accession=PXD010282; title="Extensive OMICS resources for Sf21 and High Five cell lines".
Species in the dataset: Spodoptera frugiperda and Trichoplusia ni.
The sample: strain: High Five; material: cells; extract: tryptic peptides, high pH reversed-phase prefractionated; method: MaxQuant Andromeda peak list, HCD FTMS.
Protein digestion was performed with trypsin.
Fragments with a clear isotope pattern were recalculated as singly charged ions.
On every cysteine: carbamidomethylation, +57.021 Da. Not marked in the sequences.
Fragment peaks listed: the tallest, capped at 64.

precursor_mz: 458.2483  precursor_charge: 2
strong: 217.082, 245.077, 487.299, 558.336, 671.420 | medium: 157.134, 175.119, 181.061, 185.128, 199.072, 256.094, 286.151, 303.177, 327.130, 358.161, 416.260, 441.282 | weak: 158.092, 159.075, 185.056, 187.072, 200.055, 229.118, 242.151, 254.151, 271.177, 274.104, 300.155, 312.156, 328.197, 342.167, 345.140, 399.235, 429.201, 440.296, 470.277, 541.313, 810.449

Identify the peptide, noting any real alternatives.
{"DELAALQR": "almost certain"}

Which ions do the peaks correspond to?
558.336 [y5+]; 671.420 [y6+]; 245.077 [b2+]; 487.299 [y4+]; 217.082 [a2+]; 175.119 [y1+]; 416.260 [y3+]; 358.161 [b3+]; 286.151 [y2-NH3+]; 157.134 [LA-CO internal]; 185.128 [LA internal]; 303.177 [y2+]; 399.235 [y3-NH3+]; 541.313 [y5-NH3+]; 242.151 [LQ internal]; 470.277 [y4-NH3+]; 158.092 [y1-NH3+]; 429.201 [b4+]